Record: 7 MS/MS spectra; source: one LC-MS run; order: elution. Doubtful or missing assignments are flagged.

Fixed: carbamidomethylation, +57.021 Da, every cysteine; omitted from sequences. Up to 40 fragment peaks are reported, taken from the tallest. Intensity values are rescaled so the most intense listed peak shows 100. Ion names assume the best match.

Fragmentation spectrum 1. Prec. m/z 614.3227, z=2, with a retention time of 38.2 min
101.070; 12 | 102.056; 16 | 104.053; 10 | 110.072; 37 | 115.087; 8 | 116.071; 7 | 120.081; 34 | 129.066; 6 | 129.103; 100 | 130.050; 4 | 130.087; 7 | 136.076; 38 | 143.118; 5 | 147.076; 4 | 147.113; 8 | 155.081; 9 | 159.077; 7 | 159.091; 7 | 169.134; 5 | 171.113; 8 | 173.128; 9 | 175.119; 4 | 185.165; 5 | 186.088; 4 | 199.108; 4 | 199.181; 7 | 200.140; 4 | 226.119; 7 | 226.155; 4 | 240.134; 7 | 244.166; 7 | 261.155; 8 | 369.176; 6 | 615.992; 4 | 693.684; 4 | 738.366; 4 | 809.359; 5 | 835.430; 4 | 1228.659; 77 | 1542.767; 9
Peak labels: no assignments
Peptide call: unknown

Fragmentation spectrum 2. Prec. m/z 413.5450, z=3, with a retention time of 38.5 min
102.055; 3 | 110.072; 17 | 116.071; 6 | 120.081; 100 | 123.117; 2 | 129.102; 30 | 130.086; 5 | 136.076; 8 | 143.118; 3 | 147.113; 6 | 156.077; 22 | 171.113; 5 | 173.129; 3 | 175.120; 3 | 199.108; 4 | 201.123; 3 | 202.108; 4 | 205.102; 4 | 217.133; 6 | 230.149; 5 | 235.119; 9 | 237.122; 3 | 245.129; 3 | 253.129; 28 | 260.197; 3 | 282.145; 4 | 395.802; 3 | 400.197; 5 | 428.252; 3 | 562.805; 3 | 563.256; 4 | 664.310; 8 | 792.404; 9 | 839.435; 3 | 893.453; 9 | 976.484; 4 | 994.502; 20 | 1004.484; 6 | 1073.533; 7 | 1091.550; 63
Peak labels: {"immonium H": 110.072, "immonium F": 120.081, "immonium Y": 136.076, "y1": 156.077, "int(PT-28)": 171.113, "int(PT)": 199.108, "a2": 217.133, "int(TK)": 230.149, "y2-18": 235.119, "b2": 245.129, "y2": 253.129, "y3": 400.197, "int(PTTK)": 428.252, "y4": 563.256, "y5": 664.310, "y6": 792.404, "b7": 839.435, "y7": 893.453, "y8-18": 976.484, "y8": 994.502, "y9-18": 1073.533, "y9": 1091.550}
Peptide call: FPTTKTYFPH (prob. 99%)
Molecular formula: C61H83N13O15; Explained intensity: 79%; Bond coverage: 9 of 9

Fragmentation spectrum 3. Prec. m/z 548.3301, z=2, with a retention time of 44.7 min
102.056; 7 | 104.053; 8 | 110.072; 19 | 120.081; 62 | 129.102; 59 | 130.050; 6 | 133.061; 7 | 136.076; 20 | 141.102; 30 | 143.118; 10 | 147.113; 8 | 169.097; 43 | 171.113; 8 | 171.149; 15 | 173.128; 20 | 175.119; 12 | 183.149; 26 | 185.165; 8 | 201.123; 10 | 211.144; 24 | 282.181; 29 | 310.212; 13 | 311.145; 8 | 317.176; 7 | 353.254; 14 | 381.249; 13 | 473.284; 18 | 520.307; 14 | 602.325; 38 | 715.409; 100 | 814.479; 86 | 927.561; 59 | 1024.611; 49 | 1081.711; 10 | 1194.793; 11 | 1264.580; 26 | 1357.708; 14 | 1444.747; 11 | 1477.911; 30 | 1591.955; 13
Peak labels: {"immonium E": 102.056, "a2": 141.102, "int(GL-28)": 143.118, "b2": 169.097, "int(GL)": 171.113, "y1": 175.119, "int(PL-28)": 183.149, "int(PL)": 211.144, "b3": 282.181, "int(PLV)": 310.212, "a4": 353.254, "b4": 381.249, "y4": 473.284, "y5": 602.325, "y6": 715.409, "y7": 814.479, "y8": 927.561, "y9": 1024.611}
Peptide call: APLVLEQGLR (prob. 99%)
Molecular formula: C49H86N14O14; Explained intensity: 60%; Bond coverage: 7 of 9; Taxon: Mus musculus

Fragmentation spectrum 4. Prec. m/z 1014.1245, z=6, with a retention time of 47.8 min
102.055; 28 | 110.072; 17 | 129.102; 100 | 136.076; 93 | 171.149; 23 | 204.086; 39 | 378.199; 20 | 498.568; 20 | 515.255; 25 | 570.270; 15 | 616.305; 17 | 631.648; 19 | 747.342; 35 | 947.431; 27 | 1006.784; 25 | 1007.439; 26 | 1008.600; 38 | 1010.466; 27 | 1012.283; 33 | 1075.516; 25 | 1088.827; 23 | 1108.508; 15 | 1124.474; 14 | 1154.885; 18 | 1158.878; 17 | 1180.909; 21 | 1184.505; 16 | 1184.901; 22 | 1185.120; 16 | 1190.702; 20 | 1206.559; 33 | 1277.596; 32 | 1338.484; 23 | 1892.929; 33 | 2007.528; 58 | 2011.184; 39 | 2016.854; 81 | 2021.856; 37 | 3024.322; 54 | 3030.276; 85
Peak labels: no assignments
Peptide call: none found

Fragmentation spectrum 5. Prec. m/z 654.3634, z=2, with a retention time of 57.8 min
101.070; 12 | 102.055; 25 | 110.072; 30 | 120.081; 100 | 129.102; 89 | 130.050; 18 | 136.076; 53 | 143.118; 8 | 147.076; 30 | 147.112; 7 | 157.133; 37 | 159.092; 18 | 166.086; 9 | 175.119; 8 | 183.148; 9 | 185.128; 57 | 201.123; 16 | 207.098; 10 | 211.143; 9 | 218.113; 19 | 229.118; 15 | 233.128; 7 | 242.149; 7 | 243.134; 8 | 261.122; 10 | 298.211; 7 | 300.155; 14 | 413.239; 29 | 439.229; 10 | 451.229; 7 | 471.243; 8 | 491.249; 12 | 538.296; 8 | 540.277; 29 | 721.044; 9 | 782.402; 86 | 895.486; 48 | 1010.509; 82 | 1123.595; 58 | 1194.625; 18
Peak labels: {"immonium E": 102.055, "immonium Y": 136.076, "a2": 157.133, "y1": 175.119, "b2": 185.128, "int(LD-28)": 201.123, "int(LD)": 229.118, "int(IE)": 243.134, "b3": 298.211, "int(ALD)": 300.155, "b4": 413.239, "y3": 439.229, "int(LDIE)": 471.243, "y4": 540.277, "y6": 782.402, "y7": 895.486, "y8": 1010.509, "y9": 1123.595, "y10": 1194.625}
Peptide call: LALDIEITTYR (prob. 99%)
Molecular formula: C59H98N14O19; Explained intensity: 59%; Bond coverage: 8 of 10; Taxon: Mus musculus

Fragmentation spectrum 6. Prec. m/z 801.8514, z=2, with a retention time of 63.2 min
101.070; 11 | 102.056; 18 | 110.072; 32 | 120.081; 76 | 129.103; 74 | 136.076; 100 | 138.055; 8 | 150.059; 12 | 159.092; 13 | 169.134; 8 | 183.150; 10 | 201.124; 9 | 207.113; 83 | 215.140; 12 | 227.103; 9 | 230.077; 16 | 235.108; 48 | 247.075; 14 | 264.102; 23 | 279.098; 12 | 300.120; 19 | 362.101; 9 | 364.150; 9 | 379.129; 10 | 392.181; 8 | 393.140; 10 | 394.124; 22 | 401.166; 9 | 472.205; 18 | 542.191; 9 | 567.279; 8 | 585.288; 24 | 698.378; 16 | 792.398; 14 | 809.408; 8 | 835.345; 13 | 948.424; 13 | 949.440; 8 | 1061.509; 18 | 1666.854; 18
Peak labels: {"immonium E": 102.056, "immonium Y": 136.076, "y1": 150.059, "a2": 207.113, "int(EP)": 227.103, "int(DN)": 230.077, "b2": 235.108, "y2-17": 247.075, "y2": 264.102, "int(YD)": 279.098, "int(PSD)": 300.120, "y3-17": 362.101, "b3": 364.150, "y3": 379.129, "int(LYD)": 392.181, "int(YDN)": 393.140, "int(PSDT)": 401.166, "int(PSDTA)": 472.205, "y4": 542.191, "int(PSDTAL)": 585.288, "b8": 835.345, "b9": 948.424, "b10": 1061.509}
Peptide call: AYEPSDTALLYDNM (prob. 99%)
Molecular formula: C70H103N15O26S; Explained intensity: 59%; Bond coverage: 8 of 13; Taxon: Mus musculus

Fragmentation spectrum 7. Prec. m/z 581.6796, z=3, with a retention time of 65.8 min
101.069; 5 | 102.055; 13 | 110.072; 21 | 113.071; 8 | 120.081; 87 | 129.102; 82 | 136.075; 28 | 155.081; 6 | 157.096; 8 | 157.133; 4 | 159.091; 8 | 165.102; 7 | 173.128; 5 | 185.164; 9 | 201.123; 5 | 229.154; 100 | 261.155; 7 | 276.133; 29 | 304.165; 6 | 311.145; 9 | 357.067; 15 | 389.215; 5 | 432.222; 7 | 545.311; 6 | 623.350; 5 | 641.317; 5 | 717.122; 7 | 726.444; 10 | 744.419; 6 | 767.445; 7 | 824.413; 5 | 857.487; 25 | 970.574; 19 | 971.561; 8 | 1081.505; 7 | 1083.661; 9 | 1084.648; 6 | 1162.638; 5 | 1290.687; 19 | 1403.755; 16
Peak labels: no assignments
Peptide call: unidentified

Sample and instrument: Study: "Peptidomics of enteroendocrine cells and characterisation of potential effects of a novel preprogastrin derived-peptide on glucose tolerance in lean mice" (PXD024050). Origin (species): Mus musculus. Protease treatment was omitted before the peptides were measured. Analysis was carried out on Q Exactive.